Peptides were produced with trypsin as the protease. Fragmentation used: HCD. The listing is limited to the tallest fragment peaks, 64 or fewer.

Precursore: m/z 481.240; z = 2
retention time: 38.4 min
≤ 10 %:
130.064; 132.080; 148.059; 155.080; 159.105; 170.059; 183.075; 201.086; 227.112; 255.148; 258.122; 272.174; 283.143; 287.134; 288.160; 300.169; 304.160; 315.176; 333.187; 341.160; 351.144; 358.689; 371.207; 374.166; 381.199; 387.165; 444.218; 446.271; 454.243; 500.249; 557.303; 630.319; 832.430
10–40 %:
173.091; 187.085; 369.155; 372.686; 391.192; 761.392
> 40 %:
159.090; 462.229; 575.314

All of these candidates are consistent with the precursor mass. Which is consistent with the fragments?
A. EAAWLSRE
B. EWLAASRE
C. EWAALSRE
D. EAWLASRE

Option D, EAWLASRE. The matched b and y ions number 7 for A, 6 for B, 7 for C and 12 for D.

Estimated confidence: near certain, 99%
Peak identities: y1 148.059, Imm-W 159.090, a2 173.091, b2-18 183.075, b2 201.086, internal AW 258.122, internal WL-28 272.174, y2-17 287.134, y5^2+ 288.160, internal WL 300.169, y2 304.160, internal ASR 315.176, b3-18 369.155, internal AWL 371.207, y6-17^2+ 372.686, y3-17 374.166, y6^2+ 381.199, b3 387.165, y3 391.192, y4-18 444.218, y4 462.229, b4 500.249, y5-18 557.303, y5 575.314, y6 761.392, y7 832.430